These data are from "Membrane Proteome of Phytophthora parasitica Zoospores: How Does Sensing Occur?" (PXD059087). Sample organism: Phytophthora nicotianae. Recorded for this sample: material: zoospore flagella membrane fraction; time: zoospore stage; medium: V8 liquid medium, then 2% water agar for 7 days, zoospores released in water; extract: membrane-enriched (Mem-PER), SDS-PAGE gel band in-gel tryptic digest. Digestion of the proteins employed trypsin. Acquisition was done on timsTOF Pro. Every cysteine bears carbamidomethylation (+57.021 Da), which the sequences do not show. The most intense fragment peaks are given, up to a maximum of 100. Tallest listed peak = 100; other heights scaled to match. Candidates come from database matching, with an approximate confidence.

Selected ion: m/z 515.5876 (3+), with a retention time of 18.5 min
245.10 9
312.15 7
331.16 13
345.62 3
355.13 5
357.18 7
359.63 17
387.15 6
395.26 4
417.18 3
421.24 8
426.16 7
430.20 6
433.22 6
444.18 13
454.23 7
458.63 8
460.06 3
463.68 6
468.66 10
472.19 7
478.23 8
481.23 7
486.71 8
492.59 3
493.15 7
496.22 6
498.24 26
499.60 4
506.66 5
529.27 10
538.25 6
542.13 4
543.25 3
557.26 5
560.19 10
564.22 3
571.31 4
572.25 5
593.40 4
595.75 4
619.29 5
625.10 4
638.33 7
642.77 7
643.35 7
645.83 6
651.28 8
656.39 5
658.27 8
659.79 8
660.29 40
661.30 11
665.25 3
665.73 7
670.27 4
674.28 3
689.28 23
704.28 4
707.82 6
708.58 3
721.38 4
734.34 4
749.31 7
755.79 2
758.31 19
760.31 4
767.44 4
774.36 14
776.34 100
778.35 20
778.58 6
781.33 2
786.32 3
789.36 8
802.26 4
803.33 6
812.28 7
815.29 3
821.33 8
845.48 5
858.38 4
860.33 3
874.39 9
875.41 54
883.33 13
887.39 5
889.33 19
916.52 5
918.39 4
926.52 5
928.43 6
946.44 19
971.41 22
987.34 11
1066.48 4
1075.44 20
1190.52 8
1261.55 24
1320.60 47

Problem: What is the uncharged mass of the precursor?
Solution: The neutral mass is 1543.741 Da, from (m/z − 1.00728) × 3.

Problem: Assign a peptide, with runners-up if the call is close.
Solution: LLGADEAVDYGHER - 0.99

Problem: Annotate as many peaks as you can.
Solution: 331.16 (y5++) | 357.18 (int. LGAD) | 387.15 (int. ADEA) | 498.24 (y4) | 538.25 (y9++) | 595.75 (y10++) | 651.28 (y12-NH3++) | 659.79 (y12++) | 661.30 (y5) | 707.82 (y13-NH3++) | 758.31 (y6-H2O) | 776.34 (y6) | 858.38 (y7-NH3) | 875.41 (y7) | 928.43 (y8-H2O) | 946.44 (y8) | 1190.52 (y10) | 1261.55 (y11)